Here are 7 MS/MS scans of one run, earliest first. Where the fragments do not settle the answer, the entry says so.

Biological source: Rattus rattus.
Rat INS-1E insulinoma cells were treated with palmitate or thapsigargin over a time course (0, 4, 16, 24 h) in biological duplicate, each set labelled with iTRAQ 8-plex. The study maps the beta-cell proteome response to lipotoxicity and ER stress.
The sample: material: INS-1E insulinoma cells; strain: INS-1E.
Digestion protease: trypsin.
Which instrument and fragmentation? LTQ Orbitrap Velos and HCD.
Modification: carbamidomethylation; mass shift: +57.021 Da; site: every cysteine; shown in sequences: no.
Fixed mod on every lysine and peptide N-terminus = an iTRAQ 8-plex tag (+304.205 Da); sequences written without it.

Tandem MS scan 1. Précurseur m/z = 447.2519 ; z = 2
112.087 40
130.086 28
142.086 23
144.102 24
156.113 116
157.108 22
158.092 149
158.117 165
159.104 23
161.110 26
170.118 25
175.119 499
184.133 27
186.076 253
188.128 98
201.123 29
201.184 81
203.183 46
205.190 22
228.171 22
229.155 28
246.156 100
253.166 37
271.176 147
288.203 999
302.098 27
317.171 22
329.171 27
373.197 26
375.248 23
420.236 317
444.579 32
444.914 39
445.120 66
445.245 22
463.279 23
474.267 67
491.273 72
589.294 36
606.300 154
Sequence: unidentified

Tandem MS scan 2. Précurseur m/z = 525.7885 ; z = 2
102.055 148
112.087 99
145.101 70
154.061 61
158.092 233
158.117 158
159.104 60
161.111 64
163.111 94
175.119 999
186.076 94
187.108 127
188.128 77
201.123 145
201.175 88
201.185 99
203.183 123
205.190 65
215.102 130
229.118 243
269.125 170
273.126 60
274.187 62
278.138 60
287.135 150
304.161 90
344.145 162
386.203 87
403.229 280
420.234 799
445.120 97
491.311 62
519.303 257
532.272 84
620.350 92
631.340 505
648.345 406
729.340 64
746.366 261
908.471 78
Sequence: unassigned

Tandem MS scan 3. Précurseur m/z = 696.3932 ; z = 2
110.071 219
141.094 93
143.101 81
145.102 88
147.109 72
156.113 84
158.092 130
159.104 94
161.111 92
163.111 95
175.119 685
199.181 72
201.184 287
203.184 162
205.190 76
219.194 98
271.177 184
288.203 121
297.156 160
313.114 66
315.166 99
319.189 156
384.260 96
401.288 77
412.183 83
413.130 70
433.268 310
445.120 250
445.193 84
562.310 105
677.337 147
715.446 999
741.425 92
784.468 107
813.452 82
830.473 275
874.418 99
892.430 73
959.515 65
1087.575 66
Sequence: EQGESRILR (85%)
Molecular formula: C51[13C]7H102N19[15N]O19; Intensity explained: 25%
Annotation:
175.119 → y1+
288.203 → y2+
401.288 → y3+
562.310 → b2+
158.092 → y1-NH3+
271.177 → y2-NH3+
384.260 → y3-NH3+
813.452 → y7-NH3+
1087.575 → b7-NH3+

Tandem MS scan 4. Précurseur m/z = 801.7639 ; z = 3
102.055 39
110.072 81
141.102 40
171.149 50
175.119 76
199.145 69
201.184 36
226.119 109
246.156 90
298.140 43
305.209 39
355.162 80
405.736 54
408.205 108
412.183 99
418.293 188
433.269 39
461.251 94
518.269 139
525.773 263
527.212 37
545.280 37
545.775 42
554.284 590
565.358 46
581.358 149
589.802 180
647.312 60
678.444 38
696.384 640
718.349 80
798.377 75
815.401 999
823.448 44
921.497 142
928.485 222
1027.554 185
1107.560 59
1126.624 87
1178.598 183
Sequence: IYDPQEGAVVVLPAESQQR (99%)
Molecular formula: C99[13C]7H171N28[15N]O34; Intensity explained: 70%; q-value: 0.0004
Annotation:
175.119 → y1+
518.269 → y4+
647.312 → y5+
718.349 → y6+
815.401 → y7+
408.205 → y7++
928.485 → y8+
1027.554 → y9+
1126.624 → y10+
418.293 → b1+
581.358 → b2+
696.384 → b3+
921.497 → b5+
1107.560 → b7+
1178.598 → b8+
798.377 → y7-NH3+
171.149 → internal VV-CO
199.145 → internal VV
226.119 → internal PQ
298.140 → internal PAE
355.162 → internal PQE
412.183 → internal PQEG
102.055 → imm. E
305.209 → tag ion

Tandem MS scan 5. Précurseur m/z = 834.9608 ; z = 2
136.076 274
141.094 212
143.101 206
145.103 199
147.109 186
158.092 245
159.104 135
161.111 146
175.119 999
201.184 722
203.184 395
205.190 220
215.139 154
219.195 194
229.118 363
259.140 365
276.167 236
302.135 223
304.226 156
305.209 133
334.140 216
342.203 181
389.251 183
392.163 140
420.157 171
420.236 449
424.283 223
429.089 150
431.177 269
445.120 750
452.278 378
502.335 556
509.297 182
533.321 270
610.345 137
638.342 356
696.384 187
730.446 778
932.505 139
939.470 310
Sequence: FGEVSDVEIITR (99%)
Molecular formula: C67[13C]7H121N18[15N]O24; Intensity explained: 53%; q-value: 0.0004
Annotation:
175.119 → y1+
276.167 → y2+
389.251 → y3+
502.335 → y4+
730.446 → y6+
932.505 → y8+
452.278 → b1+
638.342 → b3+
939.470 → b6+
158.092 → y1-NH3+
259.140 → y2-NH3+
424.283 → a1+
610.345 → a3+
215.139 → internal IT
229.118 → internal EV
302.135 → internal VSD
342.203 → internal VEI
431.177 → internal EVSD
305.209 → tag ion

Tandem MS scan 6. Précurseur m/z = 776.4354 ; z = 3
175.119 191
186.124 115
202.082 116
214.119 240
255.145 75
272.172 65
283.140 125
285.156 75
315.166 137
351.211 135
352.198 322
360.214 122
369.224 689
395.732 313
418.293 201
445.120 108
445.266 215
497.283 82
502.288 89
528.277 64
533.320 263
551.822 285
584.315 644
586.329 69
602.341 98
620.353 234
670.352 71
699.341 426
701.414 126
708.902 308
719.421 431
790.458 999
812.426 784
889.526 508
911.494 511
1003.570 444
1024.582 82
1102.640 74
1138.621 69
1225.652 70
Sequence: IDSVAVNVSNLVLDSQPPR (99%)
Molecular formula: C94[13C]7H171N28[15N]O33; Intensity explained: 82%; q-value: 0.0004
Annotation:
175.119 → y1+
272.172 → y2+
369.224 → y3+
497.283 → y4+
584.315 → y5+
699.341 → y6+
812.426 → y7+
911.494 → y8+
1024.582 → y9+
1138.621 → y10+
1225.652 → y11+
418.293 → b1+
533.320 → b2+
620.353 → b3+
719.421 → b4+
790.458 → b5+
889.526 → b6+
1003.570 → b7+
1102.640 → b8+
255.145 → y2-NH3+
351.211 → y3-H2O+
352.198 → y3-NH3+
602.341 → b3-H2O+
701.414 → b4-H2O+
186.124 → internal VN-CO
202.082 → internal SN
214.119 → internal VN
285.156 → internal AVN
315.166 → internal SNL

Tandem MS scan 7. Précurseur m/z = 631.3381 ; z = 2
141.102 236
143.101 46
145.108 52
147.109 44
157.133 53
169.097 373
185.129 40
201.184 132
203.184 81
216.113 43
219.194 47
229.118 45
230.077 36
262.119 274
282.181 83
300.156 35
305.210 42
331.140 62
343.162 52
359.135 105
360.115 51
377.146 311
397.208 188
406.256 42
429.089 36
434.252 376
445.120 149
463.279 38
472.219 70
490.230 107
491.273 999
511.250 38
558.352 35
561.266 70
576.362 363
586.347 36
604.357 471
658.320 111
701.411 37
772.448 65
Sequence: no peptide assigned